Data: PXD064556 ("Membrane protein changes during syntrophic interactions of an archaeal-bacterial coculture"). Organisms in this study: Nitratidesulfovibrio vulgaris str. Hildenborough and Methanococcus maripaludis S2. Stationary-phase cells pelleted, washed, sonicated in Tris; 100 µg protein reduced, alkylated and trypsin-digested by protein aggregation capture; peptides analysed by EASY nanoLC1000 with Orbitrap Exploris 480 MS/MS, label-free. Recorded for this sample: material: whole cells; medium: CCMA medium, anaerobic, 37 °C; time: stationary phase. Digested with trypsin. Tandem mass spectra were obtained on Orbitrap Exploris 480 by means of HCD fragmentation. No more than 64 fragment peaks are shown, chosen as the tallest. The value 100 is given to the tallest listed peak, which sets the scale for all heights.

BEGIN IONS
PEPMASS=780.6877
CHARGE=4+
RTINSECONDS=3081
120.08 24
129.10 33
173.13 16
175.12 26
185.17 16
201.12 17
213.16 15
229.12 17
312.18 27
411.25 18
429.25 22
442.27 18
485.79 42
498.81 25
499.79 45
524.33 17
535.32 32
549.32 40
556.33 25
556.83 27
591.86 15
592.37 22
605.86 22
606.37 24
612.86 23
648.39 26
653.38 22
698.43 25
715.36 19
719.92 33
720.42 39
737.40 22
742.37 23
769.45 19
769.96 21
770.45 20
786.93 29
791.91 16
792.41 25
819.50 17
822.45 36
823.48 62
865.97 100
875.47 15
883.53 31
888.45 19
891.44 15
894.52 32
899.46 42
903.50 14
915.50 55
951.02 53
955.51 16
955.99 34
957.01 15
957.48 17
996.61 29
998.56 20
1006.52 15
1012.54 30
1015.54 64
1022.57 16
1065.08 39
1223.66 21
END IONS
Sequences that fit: {"LRDSKDVALVLLDVVMESNQAGLELVHR": "90%"}
Molecular formula: C135H231N39O43S
Precursor mass error: +13.1 ppm
Bond coverage: 15 of 27
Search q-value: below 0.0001
Species: Nitratidesulfovibrio vulgaris
Precursor neutral mass: 3118.722 Da
Marked peaks:
- y1, 175.12
- y2, 312.18
- y3, 411.25
- b9^2+, 499.79
- y4, 524.33
- b10^2+, 549.32
- b11^2+, 605.86
- b11^2+ iso1, 606.37
- y5, 653.38
- b13^2+, 719.92
- b13^2+ iso1, 720.42
- y13^2+, 742.37
- b14^2+, 769.45
- b14^2+ iso1, 769.96
- y14^2+, 791.91
- y14^2+ iso1, 792.41
- y7, 823.48
- y8, 894.52
- y17^2+, 955.51
- b9, 998.56
- y9, 1022.57
- y11, 1223.66